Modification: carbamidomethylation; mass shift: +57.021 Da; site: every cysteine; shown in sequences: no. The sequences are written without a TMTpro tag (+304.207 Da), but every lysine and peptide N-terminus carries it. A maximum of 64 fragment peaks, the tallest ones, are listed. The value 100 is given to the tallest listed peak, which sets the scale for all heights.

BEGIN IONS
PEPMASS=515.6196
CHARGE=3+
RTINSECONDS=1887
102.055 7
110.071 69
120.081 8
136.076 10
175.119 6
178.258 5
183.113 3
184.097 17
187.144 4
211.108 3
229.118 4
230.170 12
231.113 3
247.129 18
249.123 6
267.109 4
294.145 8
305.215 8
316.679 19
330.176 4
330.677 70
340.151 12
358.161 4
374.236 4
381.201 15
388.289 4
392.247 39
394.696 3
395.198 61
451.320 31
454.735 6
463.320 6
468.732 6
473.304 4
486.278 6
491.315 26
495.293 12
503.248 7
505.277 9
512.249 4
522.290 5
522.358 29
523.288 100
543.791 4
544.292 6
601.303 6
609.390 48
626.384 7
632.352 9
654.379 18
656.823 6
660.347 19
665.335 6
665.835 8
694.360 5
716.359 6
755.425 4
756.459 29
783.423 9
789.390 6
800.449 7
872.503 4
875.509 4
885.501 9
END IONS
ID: SMHEFSAK - 99%
Modified residues: only the fixed ones | Molecular formula: C56[13C]14H111N13[15N]4O19S | Mass error: +3.6 ppm | Intensity explained: 65% | Bonds covered: 7 of 7 | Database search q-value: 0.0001 | Precursor neutral mass: 1543.837 Da | Order not shown by the fragments: none
Fragment ions: b2 523.288, b3++ 330.677, imm H 110.071, b4++ 395.198, y3 609.390, b1 392.247, y1 451.320, y4 756.459, y2 522.358, b3 660.347, a2 495.293, b2-H2O 505.277, a3 632.352, y5 885.501, intact tag 305.215, imm F 120.081, imm E 102.055, b6-H2O++ 503.248, b4 789.390, b5++ 468.732, HE internal 267.109, b6++ 512.249

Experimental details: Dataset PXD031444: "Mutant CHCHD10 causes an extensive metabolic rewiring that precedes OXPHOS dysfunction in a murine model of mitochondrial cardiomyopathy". Sample from Mus musculus. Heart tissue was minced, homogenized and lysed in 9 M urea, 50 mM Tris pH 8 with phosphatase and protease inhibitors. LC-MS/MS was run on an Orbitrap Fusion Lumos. Conditions of this sample: material: heart. Digestion enzyme: trypsin. Mass spectrometer: Orbitrap Fusion Lumos. Fragmentation method: HCD.